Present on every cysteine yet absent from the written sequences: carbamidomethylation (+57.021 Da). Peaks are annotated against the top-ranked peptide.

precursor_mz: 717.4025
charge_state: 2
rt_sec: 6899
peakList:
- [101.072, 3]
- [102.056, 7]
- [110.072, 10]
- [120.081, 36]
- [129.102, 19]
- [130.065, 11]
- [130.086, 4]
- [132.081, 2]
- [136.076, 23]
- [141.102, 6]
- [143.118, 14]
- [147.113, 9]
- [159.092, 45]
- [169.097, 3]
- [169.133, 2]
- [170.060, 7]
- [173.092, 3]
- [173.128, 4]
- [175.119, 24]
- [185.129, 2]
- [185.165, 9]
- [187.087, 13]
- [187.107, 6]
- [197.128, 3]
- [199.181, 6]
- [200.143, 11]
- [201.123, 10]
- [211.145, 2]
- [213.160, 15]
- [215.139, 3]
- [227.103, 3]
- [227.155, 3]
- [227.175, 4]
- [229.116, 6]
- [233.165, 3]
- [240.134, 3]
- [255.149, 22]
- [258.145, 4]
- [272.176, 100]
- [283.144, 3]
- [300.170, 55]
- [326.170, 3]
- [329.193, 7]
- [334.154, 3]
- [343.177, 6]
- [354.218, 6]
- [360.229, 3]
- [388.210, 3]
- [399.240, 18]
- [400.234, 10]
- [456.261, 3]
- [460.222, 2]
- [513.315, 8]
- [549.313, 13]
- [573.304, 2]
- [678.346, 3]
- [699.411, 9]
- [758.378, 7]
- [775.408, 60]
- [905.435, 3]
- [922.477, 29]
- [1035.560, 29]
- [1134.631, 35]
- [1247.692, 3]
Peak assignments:
102.056  immonium E
120.081  immonium F
159.092  immonium W
175.119  y1
185.165  IV-28 internal
213.160  IV internal
227.103  PE internal
272.176  a2
300.170  b2
360.229  VLF internal
388.210  y7^2
399.240  b3
549.313  y5
758.378  y7-17
775.408  y7
922.477  y8
1035.560  y9
1134.631  y10
Likeliest peptide: WIVLFPEGGFLR (99%)
Modified residues: none | Precursor error: +2.6 ppm | Source protein: Acyl-CoA:lysophosphatidylglycerol acyltransferase 1 (LPGAT1, Q92604) | Residues: 178-189 | Observed mass: 1432.790 Da

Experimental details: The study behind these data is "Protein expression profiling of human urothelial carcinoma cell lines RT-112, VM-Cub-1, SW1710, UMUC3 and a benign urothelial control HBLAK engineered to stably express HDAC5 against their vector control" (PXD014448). The specimen is from Homo sapiens. Sample details: strain: HBLAK; material: cultured cells; genotype: empty vector control; health: benign urothelial; medium: CnT-Prime epithelial culture medium. The proteins underwent trypsin digestion. Spectra from Q Exactive, fragmentation method HCD.